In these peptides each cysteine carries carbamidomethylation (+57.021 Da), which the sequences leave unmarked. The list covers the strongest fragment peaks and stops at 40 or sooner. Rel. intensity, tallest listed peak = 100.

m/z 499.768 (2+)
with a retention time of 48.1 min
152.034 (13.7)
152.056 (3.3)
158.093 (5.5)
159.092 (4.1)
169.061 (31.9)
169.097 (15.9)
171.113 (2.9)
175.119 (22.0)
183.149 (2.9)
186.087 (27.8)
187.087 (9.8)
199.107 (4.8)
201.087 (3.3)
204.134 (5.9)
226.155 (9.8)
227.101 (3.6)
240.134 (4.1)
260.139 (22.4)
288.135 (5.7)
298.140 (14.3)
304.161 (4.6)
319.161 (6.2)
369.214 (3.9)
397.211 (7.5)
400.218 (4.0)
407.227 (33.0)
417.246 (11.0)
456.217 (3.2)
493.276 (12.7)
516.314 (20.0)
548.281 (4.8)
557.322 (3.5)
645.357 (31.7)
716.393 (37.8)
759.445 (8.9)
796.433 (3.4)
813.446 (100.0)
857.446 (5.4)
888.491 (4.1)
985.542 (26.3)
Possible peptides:
1. GQPAEVLER - 0.99
Formula: C42H71N13O15; Calculated monoisotopic mass: 997.5193 Da; Bonds covered: 7 of 8; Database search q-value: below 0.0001; From protein: Parvulin-like PPIase (SPO2456, Q5LQN2); Position in protein: 318-326; Protein's organism: Ruegeria pomeroyi
Identified fragments: y7 813.45, y6 716.39, y7 2+ 407.23, b2-NH3 169.06, y5 645.36, b2 186.09, y1 175.12, y4 516.31, internal PA 169.10, internal PAE 298.14, y3 417.25, internal PAEV 397.21, a2 158.09, y2 304.16, y3-NH3 400.22, internal AE 201.09

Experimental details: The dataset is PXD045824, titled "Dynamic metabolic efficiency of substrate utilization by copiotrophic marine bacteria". Species in the dataset: Alteromonas macleodii and Ruegeria pomeroyi DSS-3. Experimental condition: strain: DSS-3; material: cells; medium: glucose + acetate. Cleaved with trypsin. Tandem mass spectra were obtained on Orbitrap Fusion.